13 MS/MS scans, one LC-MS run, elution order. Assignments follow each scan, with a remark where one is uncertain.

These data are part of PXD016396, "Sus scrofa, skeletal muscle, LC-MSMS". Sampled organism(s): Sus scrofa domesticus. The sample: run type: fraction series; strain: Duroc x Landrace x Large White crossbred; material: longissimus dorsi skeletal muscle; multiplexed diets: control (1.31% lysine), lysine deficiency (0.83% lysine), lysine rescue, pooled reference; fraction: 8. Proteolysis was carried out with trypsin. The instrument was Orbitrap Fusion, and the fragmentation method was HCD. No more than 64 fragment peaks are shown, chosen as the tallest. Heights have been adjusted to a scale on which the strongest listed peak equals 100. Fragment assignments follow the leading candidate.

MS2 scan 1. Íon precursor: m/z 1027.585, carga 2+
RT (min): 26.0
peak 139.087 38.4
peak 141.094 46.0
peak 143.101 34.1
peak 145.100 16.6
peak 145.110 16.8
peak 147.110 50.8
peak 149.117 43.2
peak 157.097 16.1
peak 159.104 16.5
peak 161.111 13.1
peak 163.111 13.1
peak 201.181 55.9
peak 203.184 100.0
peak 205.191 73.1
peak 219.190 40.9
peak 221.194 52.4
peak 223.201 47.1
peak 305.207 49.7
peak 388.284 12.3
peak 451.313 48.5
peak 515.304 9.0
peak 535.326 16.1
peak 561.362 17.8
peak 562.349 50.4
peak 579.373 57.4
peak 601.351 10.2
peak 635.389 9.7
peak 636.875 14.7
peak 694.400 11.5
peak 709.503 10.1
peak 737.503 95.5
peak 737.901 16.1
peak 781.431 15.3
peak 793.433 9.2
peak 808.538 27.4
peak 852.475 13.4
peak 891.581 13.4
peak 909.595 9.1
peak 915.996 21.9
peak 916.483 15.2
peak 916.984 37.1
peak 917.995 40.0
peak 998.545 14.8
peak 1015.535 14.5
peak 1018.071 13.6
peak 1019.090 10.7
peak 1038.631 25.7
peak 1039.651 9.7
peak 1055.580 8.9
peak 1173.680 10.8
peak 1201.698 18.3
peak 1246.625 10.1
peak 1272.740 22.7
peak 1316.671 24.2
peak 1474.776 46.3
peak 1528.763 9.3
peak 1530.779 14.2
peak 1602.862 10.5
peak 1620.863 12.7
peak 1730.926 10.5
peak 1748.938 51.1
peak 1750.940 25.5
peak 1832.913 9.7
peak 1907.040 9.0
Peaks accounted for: y1 (451.313); y2 (579.373); y3 (694.400); y4 (781.431); y5 (852.475); y6 (1015.535); y9 (1316.671); b1 (737.503); b2 (808.538); b3 (909.595); b4 (1038.631); b5 (1201.698); b5^2 (601.351); b6 (1272.740); b6^2 (636.875); b8 (1474.776); b8^2 (737.901); b9 (1602.862); y2-18 (561.362); y2-17 (562.349); b3-18 (891.581); b9-17^2 (793.433); a1 (709.503); parent-18^2 (1018.071)
Possible peptides: {"[+304.2054]-K[+304.2054]ATEYASDQK[+304.2054] isolated at M+1": "99%"}
Modified residues: an iTRAQ 8-plex tag on the N-terminus, an iTRAQ 8-plex tag on K1 and an iTRAQ 8-plex tag on K10

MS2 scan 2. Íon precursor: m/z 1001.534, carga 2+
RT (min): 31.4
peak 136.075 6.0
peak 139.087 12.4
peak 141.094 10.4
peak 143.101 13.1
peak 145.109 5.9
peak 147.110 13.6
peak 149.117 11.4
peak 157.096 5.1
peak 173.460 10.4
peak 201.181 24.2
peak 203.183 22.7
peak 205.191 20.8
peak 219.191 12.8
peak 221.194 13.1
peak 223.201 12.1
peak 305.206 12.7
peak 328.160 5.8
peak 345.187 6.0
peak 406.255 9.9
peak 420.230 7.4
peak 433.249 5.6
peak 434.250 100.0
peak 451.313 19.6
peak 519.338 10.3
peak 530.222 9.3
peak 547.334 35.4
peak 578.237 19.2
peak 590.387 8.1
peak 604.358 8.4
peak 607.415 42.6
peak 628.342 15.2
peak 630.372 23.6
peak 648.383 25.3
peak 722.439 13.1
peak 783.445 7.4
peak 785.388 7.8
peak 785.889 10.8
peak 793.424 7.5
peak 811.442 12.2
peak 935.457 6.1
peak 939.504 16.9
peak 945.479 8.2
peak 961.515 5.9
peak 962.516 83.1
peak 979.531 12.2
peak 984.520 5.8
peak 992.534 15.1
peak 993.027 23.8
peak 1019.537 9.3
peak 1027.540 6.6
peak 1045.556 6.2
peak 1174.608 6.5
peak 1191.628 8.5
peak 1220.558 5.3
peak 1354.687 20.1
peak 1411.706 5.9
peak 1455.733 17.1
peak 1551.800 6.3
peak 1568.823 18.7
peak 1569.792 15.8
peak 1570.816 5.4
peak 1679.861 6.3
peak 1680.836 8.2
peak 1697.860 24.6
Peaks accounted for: y1 (451.313); y2 (607.415); y3 (722.439); y5 (962.516); y7 (1191.628); y8 (1354.687); y9 (1455.733); y10 (1568.823); b1 (434.250); b2 (547.334); b3 (648.383); b4 (811.442); b5 (939.504); y2-17 (590.387); y5-17 (945.479); y6-18 (1045.556); y7-17 (1174.608); y10-17 (1551.800); b3-18 (630.372); b4-18 (793.424); a1 (406.255); a2 (519.338); parent-18^2 (992.534); parent-17^2 (993.027); imm Y (136.075)
Possible peptides: {"[+304.2054]-ELTYQTE[-18.0106]EDRK[+304.2054]": "40%", "[+304.2054]-ELTYQTEE[-18.0106]DRK[+304.2054]": "40%"}

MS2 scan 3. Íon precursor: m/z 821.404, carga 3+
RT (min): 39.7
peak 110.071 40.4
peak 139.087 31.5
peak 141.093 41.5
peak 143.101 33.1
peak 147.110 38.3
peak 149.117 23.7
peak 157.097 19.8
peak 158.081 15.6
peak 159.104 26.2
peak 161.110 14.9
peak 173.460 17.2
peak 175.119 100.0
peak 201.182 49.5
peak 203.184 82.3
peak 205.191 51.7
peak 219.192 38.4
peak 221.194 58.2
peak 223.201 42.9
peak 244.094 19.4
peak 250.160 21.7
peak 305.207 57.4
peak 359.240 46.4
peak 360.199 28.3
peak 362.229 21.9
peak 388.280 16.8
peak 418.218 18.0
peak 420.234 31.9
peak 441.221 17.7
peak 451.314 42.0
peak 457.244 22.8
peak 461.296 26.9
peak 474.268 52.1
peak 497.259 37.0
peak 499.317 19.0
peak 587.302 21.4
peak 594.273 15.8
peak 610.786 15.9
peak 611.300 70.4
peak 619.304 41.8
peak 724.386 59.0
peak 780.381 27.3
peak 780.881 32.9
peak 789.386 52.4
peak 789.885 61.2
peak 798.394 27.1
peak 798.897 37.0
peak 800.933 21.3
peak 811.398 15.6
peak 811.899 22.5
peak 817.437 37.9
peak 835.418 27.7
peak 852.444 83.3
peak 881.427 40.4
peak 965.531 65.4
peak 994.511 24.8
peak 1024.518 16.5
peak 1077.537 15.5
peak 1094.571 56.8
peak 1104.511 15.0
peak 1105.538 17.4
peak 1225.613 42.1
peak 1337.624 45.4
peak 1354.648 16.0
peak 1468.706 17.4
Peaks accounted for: y1 (175.119); y3 (360.199); y4 (497.259); y5 (611.300); y6 (724.386); y7 (852.444); y8 (965.531); y9 (1094.571); y10 (1225.613); y11 (1354.648); y12 (1468.706); b5 (881.427); b5^2 (441.221); b6 (994.511); b8^2 (619.304); y5-17 (594.273); y7-17 (835.418); y9-17 (1077.537); y11-17 (1337.624); b5-64 (817.437); imm H (110.071)
Possible peptides: {"K[+304.2054]M[+15.9949]EGDLNEMEIQLNHANR": "60%", "[+304.2054]-KM[+15.9949]EGDLNEMEIQLNHANR": "40%"}

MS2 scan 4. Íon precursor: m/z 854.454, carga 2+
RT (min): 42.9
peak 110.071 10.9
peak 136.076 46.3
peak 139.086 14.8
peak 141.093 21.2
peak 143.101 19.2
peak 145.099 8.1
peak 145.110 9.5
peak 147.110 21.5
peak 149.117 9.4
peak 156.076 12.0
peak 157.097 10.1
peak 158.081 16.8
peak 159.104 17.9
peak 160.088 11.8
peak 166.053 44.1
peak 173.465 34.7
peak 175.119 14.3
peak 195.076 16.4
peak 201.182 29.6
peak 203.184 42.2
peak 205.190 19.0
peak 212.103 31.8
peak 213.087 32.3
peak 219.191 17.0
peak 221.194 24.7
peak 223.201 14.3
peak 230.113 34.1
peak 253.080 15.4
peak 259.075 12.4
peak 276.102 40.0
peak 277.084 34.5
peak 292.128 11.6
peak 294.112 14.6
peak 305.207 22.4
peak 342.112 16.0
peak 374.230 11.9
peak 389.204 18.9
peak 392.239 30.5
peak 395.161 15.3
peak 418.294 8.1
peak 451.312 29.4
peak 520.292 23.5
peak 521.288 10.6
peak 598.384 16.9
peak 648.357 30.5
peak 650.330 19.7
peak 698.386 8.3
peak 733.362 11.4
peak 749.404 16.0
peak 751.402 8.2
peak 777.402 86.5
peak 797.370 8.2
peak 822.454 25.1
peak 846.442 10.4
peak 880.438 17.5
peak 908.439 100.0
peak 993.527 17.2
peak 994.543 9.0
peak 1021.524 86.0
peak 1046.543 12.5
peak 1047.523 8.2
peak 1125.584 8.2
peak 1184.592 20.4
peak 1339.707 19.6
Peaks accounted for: y1 (451.312); y2 (598.384); b1 (392.239); b2 (521.288); b3 (650.330); b4 (797.370); b4-64 (733.362); parent-64^2 (822.454)
Possible peptides: {"[+304.2054]-SEEM[+15.9949]IAEFK[+304.2054]": "75%"}

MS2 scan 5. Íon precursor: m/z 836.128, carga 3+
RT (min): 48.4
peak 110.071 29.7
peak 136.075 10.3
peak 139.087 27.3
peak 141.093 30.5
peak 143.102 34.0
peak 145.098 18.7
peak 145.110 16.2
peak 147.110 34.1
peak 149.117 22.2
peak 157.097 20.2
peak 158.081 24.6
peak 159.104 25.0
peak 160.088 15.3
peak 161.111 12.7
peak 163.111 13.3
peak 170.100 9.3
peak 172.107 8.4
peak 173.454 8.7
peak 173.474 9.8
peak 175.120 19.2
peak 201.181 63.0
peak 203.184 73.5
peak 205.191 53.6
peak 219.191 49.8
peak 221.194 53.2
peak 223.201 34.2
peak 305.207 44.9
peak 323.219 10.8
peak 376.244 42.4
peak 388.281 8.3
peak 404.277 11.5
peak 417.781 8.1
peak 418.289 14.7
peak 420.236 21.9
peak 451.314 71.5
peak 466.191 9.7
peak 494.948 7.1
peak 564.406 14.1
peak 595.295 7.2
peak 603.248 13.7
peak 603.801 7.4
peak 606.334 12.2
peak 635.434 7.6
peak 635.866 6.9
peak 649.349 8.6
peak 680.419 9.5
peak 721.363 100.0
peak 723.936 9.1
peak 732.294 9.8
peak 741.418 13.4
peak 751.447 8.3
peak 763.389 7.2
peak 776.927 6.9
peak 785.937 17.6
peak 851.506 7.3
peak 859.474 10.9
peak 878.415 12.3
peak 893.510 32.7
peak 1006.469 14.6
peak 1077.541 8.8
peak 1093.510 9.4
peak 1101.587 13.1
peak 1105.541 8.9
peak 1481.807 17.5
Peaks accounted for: y1 (451.314); y3 (635.434); y5 (851.506); y7^2 (723.936); y10^2 (893.510); b1 (376.244); b3 (606.334); b4 (721.363); imm Y (136.075); cleaved tag (305.207)
Possible peptides: {"[+304.2054]-ATEDELD[-18.0106]K[+304.2054]YSEALK[+304.2054]": "50%", "[+304.2054]-ATEDE[-18.0106]LDK[+304.2054]YSEALK[+304.2054]": "35%"}

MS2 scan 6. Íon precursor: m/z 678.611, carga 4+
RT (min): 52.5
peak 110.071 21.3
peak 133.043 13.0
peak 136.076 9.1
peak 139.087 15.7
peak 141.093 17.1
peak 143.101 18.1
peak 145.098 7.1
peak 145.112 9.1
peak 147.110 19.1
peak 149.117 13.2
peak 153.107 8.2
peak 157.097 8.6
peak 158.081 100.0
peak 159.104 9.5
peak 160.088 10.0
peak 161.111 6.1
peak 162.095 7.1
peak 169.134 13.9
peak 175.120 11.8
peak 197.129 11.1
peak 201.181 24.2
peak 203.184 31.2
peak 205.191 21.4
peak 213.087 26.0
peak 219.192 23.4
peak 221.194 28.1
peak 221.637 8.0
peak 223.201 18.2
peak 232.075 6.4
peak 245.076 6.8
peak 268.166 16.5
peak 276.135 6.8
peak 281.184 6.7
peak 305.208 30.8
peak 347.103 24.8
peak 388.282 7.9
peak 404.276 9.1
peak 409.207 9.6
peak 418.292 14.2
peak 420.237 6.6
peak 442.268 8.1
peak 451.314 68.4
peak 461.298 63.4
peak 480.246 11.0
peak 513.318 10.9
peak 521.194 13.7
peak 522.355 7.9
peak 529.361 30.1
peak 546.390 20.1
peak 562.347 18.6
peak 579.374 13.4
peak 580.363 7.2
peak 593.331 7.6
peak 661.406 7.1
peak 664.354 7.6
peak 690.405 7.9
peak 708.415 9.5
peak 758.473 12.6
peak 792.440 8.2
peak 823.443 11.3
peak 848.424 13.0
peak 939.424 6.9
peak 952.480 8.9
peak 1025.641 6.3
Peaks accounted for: y1 (451.314); y2 (579.374); y3 (708.415); y4 (823.443); y5 (952.480); b2 (546.390); b4 (758.473); b7 (1025.641); b7^2 (513.318); y2-17 (562.347); y3-18 (690.405); b2-17 (529.361); internal-PVA (268.166); internal-C[+57.0215]AD (347.103); internal-PDPV (409.207); internal-PDPVA (480.246); internal-PDPVAL (593.331); imm C(cam) (133.043)
Possible peptides: {"LK[+304.2054]PDPVALC[+57.0215]ADFQEDEQK[+304.2054]": "90%"}
Modified residues: an iTRAQ 8-plex tag on K2, carbamidomethylation on C9 and an iTRAQ 8-plex tag on K18

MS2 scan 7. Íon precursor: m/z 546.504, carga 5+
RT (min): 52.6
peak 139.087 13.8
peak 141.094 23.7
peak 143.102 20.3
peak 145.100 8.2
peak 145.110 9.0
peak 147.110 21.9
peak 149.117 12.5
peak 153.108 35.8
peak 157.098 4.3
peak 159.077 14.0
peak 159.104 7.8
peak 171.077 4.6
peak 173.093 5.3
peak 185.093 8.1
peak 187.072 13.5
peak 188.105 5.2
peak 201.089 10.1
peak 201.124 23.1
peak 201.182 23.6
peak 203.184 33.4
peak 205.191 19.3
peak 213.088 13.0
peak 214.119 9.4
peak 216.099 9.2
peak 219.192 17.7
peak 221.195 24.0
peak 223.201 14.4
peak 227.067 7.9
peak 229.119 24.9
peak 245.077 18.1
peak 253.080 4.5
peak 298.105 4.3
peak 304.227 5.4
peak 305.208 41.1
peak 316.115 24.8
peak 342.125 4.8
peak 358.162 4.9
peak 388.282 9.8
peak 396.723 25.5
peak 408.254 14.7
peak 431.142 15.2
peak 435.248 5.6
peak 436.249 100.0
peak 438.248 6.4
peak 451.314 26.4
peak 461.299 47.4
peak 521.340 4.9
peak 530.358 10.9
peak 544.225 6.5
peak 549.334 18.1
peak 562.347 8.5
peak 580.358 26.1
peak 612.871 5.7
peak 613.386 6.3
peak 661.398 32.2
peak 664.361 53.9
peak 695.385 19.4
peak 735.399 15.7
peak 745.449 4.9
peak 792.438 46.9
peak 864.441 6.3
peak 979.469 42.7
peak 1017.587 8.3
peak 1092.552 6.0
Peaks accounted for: y1 (451.314); y2 (580.358); y3 (695.385); y4 (792.438); y4^2 (396.723); y5^2 (612.871); y6^2 (661.398); b1 (436.249); b2 (549.334); b3 (664.361); b4 (735.399); b5 (864.441); b6 (979.469); b7 (1092.552); y2-18 (562.347); a1 (408.254); a2 (521.340); internal-DA-28 (159.077); internal-PD-28 (185.093); internal-DA (187.072); internal-LD-28 (201.124); internal-PD (213.088); internal-VN (214.119); internal-NT (216.099); internal-ED-18 (227.067); internal-LD (229.119); internal-ED (245.077); internal-DAE-18 (298.105); internal-DAE (316.115); internal-EDI (358.162); internal-DAED (431.142); internal-PK[+304.2054] (530.358); internal-NTPK[+304.2054] (745.449)
Possible peptides: {"[+304.2054]-MLDAEDIVNTPK[+304.2054]PDEK[+304.2054] isolated at M+1": "90%", "[+304.2054]-MLDAEDIVN[+0.9840]TPK[+304.2054]PDEK[+304.2054]": "5%"}
Modified residues: an iTRAQ 8-plex tag on the N-terminus, an iTRAQ 8-plex tag on K12 and an iTRAQ 8-plex tag on K16

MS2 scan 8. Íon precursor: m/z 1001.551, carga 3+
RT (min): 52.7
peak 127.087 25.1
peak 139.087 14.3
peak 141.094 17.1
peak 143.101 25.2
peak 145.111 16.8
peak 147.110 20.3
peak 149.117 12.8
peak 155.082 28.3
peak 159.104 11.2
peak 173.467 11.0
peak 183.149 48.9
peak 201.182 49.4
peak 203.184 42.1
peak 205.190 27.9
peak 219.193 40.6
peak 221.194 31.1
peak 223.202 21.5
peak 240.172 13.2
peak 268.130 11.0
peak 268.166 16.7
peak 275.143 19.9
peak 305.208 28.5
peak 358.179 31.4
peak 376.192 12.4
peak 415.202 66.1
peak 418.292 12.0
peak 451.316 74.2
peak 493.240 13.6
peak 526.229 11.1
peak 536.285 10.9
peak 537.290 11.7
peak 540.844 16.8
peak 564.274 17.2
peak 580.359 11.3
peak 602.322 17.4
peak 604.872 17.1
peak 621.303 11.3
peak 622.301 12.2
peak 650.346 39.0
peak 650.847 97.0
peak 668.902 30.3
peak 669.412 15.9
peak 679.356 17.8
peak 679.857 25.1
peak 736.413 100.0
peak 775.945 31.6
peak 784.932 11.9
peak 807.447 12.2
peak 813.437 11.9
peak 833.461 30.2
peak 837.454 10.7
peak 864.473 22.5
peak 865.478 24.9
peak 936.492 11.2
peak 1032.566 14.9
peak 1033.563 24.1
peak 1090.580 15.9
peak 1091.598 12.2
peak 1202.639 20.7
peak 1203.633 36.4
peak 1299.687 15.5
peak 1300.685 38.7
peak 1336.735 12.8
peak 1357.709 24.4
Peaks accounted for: y1 (451.316); y2 (580.359); y4 (837.454); b4^2 (540.844); b5^2 (604.872); b6^2 (668.902); b8^2 (775.945); b9^2 (833.461); b16-18^2 (1202.639); cleaved tag (305.208)
Possible peptides: {"[+304.2054]-TK[+304.2054]LEQQVDDLEGSLEQEK[+304.2054] isolated at M+1": "90%"}
Modified residues: an iTRAQ 8-plex tag on the N-terminus, an iTRAQ 8-plex tag on K2 and an iTRAQ 8-plex tag on K18

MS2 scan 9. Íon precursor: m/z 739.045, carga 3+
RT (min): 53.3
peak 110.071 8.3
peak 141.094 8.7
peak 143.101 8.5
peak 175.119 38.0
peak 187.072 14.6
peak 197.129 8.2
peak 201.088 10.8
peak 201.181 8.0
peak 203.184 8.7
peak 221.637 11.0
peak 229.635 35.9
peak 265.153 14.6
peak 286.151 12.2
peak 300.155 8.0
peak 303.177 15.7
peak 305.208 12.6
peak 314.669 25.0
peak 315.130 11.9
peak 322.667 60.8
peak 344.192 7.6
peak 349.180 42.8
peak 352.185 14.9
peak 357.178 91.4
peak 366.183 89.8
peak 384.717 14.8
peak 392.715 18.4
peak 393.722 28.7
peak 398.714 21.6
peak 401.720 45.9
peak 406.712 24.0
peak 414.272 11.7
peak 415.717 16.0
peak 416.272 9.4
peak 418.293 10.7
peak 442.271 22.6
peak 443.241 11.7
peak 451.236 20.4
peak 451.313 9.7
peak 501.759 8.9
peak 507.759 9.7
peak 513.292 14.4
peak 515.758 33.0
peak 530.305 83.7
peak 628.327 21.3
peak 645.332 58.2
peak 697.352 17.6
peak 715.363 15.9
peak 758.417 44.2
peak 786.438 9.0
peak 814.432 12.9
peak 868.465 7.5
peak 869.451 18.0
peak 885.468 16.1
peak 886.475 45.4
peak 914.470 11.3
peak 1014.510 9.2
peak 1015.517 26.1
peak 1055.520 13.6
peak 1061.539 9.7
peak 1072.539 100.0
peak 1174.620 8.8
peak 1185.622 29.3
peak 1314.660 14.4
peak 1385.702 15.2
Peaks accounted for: none
Possible peptides: no peptide assigned

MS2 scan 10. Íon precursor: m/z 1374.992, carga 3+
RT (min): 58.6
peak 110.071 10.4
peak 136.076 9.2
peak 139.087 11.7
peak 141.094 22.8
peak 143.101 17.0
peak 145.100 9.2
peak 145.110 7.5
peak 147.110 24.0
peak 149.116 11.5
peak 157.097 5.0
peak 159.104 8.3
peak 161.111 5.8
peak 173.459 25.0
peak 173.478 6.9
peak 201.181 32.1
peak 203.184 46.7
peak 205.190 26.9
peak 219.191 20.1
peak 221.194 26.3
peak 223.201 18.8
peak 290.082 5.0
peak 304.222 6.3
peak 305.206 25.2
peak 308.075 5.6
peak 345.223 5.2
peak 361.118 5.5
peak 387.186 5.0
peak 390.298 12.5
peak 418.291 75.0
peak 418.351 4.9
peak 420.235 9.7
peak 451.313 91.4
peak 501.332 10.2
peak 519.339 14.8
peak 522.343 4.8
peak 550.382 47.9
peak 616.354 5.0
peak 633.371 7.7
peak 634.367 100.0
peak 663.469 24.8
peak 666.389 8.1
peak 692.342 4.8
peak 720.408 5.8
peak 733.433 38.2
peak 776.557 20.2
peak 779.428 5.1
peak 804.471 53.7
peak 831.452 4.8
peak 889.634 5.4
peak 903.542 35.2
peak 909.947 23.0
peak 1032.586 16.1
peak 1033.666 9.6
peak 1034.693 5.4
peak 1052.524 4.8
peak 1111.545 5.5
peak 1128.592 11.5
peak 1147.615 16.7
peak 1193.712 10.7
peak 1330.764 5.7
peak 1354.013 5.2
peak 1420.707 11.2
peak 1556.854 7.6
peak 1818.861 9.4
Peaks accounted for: y1 (451.313); y2 (550.382); y3 (663.469); y4 (776.557); y5 (889.634); y7 (1033.666); y8 (1193.712); y9 (1330.764); b1 (418.291); b2 (519.339); b3 (634.367); b4 (733.433); b5 (804.471); b6 (903.542); b7 (1032.586); b8 (1147.615); b11 (1420.707); b2-18 (501.332); b3-18 (616.354); a1 (390.298); internal-C[+57.0215]EA (361.118); internal-TDVA (387.186); imm H (110.071); imm Y (136.076)
Possible peptides: {"[+304.2054]-LTDVAVEDSGEYM[+15.9949]C[+57.0215]EAQNEAGSDHC[+57.0215]GSILIVK[+304.2054] isolated at M+1": "75%", "[+304.2054]-LTDVAVEDSGEYM[+15.9949]C[+57.0215]EAQN[+0.9840]EAGSDHC[+57.0215]GSILIVK[+304.2054]": "15%"}

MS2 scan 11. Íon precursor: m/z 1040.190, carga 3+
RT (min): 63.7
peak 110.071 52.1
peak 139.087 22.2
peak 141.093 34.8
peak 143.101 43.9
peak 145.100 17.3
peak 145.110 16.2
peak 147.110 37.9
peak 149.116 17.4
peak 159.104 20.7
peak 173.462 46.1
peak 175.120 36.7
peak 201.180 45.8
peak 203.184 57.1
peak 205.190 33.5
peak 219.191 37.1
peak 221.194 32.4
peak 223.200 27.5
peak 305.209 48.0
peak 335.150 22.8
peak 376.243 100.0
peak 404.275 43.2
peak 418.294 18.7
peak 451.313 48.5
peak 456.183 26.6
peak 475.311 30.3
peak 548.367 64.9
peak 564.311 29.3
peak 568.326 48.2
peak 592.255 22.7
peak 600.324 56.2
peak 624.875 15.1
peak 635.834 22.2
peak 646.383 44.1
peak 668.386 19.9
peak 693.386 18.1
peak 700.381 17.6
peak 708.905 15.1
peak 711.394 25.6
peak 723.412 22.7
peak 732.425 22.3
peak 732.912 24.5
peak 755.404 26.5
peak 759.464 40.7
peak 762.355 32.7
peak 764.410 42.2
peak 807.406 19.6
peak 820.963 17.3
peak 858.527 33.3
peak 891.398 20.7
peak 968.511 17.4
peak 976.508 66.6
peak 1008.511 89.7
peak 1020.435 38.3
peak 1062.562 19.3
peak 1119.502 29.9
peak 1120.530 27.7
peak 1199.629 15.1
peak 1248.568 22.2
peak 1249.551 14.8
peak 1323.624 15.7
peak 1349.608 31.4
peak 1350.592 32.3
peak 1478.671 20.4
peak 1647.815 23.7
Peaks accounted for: y1 (175.120); y2 (335.150); y4 (592.255); y6 (762.355); y7 (891.398); y8 (1020.435); y9 (1119.502); y10 (1248.568); y11 (1349.608); b5^2 (600.324); b7^2 (700.381); b8^2 (764.410); b9^2 (820.963); b8-18^2 (755.404)
Possible peptides: {"[+304.2054]-K[+304.2054]M[+15.9949]EADLSQLQTEVEEAVQEC[+57.0215]R isolated at M+1": "98%"}
Modified residues: an iTRAQ 8-plex tag on the N-terminus, an iTRAQ 8-plex tag on K1, oxidation on M2 and carbamidomethylation on C20

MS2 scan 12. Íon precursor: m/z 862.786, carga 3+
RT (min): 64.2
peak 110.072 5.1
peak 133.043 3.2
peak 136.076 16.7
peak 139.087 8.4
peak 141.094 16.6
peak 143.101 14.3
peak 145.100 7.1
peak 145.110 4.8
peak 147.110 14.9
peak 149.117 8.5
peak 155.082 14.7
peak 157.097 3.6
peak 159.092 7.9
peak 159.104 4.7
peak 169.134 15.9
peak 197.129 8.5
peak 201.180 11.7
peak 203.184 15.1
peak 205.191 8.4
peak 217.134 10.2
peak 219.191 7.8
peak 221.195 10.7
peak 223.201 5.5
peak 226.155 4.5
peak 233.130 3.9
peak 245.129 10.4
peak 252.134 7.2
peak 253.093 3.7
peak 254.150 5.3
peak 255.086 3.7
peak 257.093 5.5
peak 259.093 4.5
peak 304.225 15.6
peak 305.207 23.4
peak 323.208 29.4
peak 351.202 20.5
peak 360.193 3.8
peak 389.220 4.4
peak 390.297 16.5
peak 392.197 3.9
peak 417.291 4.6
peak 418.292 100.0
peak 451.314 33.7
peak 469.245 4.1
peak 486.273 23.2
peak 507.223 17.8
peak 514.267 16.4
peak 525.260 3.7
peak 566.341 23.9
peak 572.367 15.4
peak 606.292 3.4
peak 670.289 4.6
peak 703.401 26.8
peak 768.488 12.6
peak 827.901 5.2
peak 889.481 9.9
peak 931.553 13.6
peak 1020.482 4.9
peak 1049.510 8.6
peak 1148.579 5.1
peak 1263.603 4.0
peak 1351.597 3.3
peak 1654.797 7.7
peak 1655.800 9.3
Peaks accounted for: y1 (451.314); y2 (566.341); y3 (703.401); y4 (889.481); y5 (1049.510); y5^2 (525.260); y6 (1148.579); y7 (1263.603); y10 (1654.797); y10^2 (827.901); b1 (418.292); b3 (572.367); b5 (768.488); b6 (931.553); a1 (390.297); internal-PG (155.082); internal-PV-28 (169.134); internal-PV (197.129); internal-PF-28 (217.134); internal-PF (245.129); internal-PGP (252.134); internal-HD (253.093); internal-GPV (254.150); internal-PGPV (351.202); internal-PVY (360.193); internal-PFF (392.197); internal-PFFD (507.223); internal-PGPVY (514.267); internal-PFFDV (606.292); imm H (110.072); imm C(cam) (133.043); imm Y (136.076); imm W (159.092); y10+i (1655.800)
Possible peptides: {"[+304.2054]-LPGPVYPFFDVC[+57.0215]WHDK[+304.2054] isolated at M+1": "99%"}
Modified residues: an iTRAQ 8-plex tag on the N-terminus, carbamidomethylation on C12 and an iTRAQ 8-plex tag on K16

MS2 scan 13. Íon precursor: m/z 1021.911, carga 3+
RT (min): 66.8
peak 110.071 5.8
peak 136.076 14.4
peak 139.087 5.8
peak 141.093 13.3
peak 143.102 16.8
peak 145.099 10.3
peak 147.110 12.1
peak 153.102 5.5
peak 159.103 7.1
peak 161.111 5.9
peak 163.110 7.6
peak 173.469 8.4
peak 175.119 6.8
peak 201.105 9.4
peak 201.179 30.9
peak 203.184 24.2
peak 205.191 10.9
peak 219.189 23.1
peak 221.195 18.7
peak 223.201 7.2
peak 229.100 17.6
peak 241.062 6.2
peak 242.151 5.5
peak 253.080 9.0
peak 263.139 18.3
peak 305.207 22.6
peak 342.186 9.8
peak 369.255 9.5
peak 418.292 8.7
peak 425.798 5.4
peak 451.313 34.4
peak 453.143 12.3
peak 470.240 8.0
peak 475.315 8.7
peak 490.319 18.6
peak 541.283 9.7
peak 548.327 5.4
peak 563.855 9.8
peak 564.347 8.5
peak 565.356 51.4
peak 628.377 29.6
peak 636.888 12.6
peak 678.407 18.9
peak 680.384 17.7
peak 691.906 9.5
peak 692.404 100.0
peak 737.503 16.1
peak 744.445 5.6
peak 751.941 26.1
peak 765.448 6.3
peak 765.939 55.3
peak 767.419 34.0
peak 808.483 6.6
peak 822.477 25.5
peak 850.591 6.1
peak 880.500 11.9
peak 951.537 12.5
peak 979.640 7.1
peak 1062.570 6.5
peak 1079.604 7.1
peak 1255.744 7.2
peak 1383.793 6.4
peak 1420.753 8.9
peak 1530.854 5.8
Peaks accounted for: y1 (451.313); y2 (565.356); y3 (680.384); y4 (767.419); y5 (880.500); y6 (951.537); y7 (1079.604); y10 (1420.753); b1 (737.503); b1^2 (369.255); b2 (850.591); b2^2 (425.798); b3 (979.640); b3^2 (490.319); b4^2 (563.855); b5 (1255.744); b5^2 (628.377); b6 (1383.793); b6^2 (692.404); b7 (1530.854); b7^2 (765.939); b8^2 (822.477); y2-17 (548.327); y7-17 (1062.570); internal-PM-28 (201.105); internal-PM (229.100); internal-PMLQ (470.240)
Possible peptides: {"[+304.2054]-K[+304.2054]IEFEQFLPMLQAISN[+0.9840]NK[+304.2054]": "99%"}
Modified residues: an iTRAQ 8-plex tag on the N-terminus, an iTRAQ 8-plex tag on K1, deamidation on N16 and an iTRAQ 8-plex tag on K18